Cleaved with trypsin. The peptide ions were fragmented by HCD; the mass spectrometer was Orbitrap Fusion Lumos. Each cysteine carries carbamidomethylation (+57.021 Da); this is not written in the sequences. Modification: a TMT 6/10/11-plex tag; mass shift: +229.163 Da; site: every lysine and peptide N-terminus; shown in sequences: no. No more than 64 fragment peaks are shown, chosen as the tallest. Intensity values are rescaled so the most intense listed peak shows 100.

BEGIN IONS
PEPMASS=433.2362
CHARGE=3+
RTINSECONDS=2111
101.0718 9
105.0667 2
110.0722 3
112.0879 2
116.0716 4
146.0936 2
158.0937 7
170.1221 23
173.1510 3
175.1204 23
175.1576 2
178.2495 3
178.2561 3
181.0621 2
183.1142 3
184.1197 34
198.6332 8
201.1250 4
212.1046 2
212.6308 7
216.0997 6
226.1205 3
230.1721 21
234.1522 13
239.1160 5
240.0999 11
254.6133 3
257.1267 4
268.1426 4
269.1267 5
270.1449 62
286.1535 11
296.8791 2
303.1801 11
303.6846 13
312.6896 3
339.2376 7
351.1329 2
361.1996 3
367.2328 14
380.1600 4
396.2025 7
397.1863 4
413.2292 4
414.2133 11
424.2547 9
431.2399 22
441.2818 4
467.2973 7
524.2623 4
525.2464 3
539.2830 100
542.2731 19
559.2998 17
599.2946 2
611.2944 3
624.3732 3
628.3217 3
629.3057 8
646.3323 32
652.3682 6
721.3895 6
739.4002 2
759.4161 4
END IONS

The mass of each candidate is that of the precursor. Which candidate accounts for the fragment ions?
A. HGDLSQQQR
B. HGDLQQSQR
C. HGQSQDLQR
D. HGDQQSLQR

Choice A (HGDLSQQQR). b and y ions with a match: 14 for A, 11 for B, 6 for C and 9 for D.

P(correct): 99%
Peaks accounted for: 175.1204 y1+, 303.1801 y2+, 431.2399 y3+, 559.2998 y4+, 646.3323 y5+, 759.4161 y6+, 367.2328 b1+, 184.1197 b1++, 424.2547 b2+, 212.6308 b2++, 539.2830 b3+, 270.1449 b3++, 652.3682 b4+, 739.4002 b5+, 158.0937 y1-NH3+, 286.1535 y2-NH3+, 413.2292 y3-H2O+, 414.2133 y3-NH3+, 542.2731 y4-NH3+, 628.3217 y5-H2O+, 629.3057 y5-NH3+, 721.3895 b5-H2O+, 361.1996 b5-H2O++, 339.2376 a1+, 624.3732 a4+, 183.1142 LS-H2O internal, 201.1250 LS internal, 216.0997 SQ internal, 257.1267 QQ internal, 101.0718 immonium Q, 110.0722 immonium H, 112.0879 immonium R-NH3, 230.1721 whole tag